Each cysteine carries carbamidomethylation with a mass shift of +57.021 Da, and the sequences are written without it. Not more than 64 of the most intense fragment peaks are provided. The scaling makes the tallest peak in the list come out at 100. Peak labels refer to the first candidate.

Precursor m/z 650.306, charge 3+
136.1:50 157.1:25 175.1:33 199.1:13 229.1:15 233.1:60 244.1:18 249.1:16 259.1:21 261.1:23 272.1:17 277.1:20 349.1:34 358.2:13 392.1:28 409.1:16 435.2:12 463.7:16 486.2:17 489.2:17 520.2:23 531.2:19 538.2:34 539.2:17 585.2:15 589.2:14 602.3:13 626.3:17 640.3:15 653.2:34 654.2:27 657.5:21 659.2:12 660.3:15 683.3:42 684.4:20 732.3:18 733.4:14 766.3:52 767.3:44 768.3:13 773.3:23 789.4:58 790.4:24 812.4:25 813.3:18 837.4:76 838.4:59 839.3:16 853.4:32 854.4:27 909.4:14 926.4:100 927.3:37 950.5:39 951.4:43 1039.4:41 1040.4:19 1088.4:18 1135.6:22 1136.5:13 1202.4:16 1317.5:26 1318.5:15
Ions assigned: y1 = 175.1, y4 = 489.2, y5 = 626.3, y6 = 683.3, y7 = 812.4, y8 = 926.4, y8^2 = 463.7, y9 = 1039.4, y9^2 = 520.2, y10 = 1202.4, y10^2 = 602.3, y11 = 1317.5, y11^2 = 659.2, b2 = 261.1, y1-H2O = 157.1, y3-NH3 = 358.2, b11-H2O^2 = 653.2, a2 = 233.1, y8-NH3 or y15-H2O^2 = 909.4, Imm-Y = 136.1, y6 isotope = 684.4, y8 isotope = 927.3, y9 isotope = 1040.4, y11 isotope = 1318.5
Leading candidate: LFEEIDYINEGHNAER
Confidence in the match: high
Modifications: none; Elemental formula: C85H125N23O30; Share of listed intensity explained: 41%; Protein match: ABC-1 (Tery_2512, Q111V6); Residues: 207-222; Organism: Trichodesmium erythraeum; Precursor neutral mass: 1947.896 Da

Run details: Origin (species): Trichodesmium erythraeum IMS101. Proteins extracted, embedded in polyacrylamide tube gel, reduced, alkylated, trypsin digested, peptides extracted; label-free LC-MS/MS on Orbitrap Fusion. The proteins were cleaved with trypsin. Acquired on Orbitrap Fusion. Fragment m/z values are accurate only to about 0.5.